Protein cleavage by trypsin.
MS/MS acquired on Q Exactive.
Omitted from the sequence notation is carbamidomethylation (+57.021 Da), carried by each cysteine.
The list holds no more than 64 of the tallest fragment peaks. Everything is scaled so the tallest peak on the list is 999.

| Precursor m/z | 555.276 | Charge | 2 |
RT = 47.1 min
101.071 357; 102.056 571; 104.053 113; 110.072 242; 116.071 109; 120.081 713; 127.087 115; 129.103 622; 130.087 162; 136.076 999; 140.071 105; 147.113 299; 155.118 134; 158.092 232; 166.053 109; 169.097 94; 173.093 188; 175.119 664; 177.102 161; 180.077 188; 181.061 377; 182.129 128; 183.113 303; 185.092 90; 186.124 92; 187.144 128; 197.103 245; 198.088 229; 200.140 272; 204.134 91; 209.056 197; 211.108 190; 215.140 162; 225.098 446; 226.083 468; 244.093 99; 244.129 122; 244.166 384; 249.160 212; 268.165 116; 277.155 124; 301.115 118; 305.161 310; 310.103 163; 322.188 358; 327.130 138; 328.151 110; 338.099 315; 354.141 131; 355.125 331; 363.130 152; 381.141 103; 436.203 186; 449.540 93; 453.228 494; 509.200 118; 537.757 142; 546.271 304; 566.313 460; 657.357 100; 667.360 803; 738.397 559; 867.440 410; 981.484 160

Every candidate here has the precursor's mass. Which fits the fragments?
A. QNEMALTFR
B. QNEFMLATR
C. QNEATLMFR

Candidate C. Matching b and y ions: 5 for A, 4 for B and 8 for C.

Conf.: 0.99
Peak assignments: 175.119 = y1+ | 322.188 = y2+ | 453.228 = y3+ | 566.313 = y4+ | 667.360 = y5+ | 738.397 = y6+ | 867.440 = y7+ | 981.484 = y8+ | 158.092 = y1-NH3+ | 305.161 = y2-NH3+ | 436.203 = y3-NH3+ | 225.098 = b2-H2O+ | 226.083 = b2-NH3+ | 354.141 = b3-H2O+ | 355.125 = b3-NH3+ | 101.071 = a1+ | 546.271 = p-H2O++ | 173.093 = int(AT) | 187.144 = int(TL-CO) | 215.140 = int(TL) | 244.093 = int(NE) | 102.056 = E immonium | 104.053 = M immonium | 120.081 = F immonium